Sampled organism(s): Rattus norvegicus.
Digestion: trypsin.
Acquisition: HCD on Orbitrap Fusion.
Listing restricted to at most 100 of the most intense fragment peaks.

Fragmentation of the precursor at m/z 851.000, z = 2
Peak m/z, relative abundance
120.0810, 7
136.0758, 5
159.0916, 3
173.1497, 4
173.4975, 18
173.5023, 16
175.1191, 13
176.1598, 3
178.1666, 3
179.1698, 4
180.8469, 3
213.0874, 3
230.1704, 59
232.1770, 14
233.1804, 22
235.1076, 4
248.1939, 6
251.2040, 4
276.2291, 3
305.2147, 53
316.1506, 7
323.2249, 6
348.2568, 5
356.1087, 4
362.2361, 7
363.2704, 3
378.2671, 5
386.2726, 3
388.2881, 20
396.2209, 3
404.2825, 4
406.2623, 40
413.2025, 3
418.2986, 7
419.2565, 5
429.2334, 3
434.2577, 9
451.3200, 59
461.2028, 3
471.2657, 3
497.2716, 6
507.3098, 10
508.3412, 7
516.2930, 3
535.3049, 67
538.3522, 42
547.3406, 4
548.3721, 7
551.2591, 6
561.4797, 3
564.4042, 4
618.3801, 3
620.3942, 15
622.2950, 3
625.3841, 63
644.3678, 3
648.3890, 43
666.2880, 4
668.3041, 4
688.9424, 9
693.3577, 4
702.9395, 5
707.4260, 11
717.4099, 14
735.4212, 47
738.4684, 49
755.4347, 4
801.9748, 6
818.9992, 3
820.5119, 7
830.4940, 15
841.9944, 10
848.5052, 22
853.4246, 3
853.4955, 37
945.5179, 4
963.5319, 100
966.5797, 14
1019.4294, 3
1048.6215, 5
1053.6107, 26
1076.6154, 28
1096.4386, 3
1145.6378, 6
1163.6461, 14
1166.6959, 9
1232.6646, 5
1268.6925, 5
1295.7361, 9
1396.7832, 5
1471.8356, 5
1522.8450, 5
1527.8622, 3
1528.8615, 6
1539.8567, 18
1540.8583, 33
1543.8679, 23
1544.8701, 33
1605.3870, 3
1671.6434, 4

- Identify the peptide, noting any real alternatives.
  [TMTpro]-TELSIDISSK[TMTpro]
Conf.: 0.99

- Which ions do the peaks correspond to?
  [(305.2147, "whole tag"), (316.1506, "int SID"), (378.2671, "a1"), (406.2623, "b1"), (429.2334, "int LSID"), (451.3200, "y1"), (507.3098, "a2"), (535.3049, "b2"), (538.3522, "y2"), (620.3942, "a3"), (625.3841, "y3"), (648.3890, "b3"), (707.4260, "a4"), (717.4099, "b4-H2O"), (735.4212, "b4"), (738.4684, "y4"), (820.5119, "a5"), (830.4940, "b5-H2O"), (841.9944, "precursor-H2O++"), (848.5052, "b5"), (853.4955, "y5"), (945.5179, "b6-H2O"), (963.5319, "b6"), (966.5797, "y6"), (1048.6215, "a7"), (1053.6107, "y7"), (1076.6154, "b7"), (1145.6378, "b8-H2O"), (1163.6461, "b8"), (1166.6959, "y8"), (1232.6646, "b9-H2O"), (1295.7361, "y9")]